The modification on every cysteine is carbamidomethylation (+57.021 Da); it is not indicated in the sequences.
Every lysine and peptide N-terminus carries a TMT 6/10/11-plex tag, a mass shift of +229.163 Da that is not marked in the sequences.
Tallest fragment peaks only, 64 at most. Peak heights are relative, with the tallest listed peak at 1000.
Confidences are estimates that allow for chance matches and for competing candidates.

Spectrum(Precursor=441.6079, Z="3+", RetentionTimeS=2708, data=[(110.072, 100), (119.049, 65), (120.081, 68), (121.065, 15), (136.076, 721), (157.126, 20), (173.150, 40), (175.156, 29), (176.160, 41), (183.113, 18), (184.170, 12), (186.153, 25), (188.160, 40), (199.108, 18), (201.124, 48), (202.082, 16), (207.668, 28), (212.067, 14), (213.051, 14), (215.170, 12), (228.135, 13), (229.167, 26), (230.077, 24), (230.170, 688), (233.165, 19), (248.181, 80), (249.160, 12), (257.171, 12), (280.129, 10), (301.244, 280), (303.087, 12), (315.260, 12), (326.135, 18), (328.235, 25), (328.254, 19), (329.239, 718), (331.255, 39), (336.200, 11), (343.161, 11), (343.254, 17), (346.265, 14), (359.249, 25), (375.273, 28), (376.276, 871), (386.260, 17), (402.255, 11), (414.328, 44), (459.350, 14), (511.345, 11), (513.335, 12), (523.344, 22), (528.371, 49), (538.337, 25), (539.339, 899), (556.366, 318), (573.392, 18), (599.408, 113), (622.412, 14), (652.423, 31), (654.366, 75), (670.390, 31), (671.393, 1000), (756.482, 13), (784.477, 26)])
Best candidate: VINDLYK
Reliability: 95%
Could also be: n/a
From protein: ORF 2 protein (ORF 2, Q02602); Location: 739-745; Neutral mass: 1321.802 Da; Stretches of unproven order: I2-N3
Assignments:
ion	m/z
y1+	376.28
y2+	539.34
y3+	652.42
b1+	329.24
b3+	556.37
b4+	671.39
b5+	784.48
y1-NH3+	359.25
b4-NH3+	654.37
a1+	301.24
a2+	414.33
a3+	528.37
a5+	756.48
int ND-CO	202.08
int IN	228.14
int ND	230.08
int IND	343.16
imm. Y	136.08
cleaved tag	230.17

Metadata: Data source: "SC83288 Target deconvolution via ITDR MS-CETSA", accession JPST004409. The sample analysed here came from Plasmodium falciparum. Experimental condition: run type: fraction series; material: live cells; treatment: SC83288 dose series and vehicle (DMSO); thermal challenge temperature: 37 °C; TMT channels: 10-point SC83288 concentration range and DMSO; fraction: 8. Proteins were digested with trypsin. MS2 spectra: HCD, acquired on Q Exactive.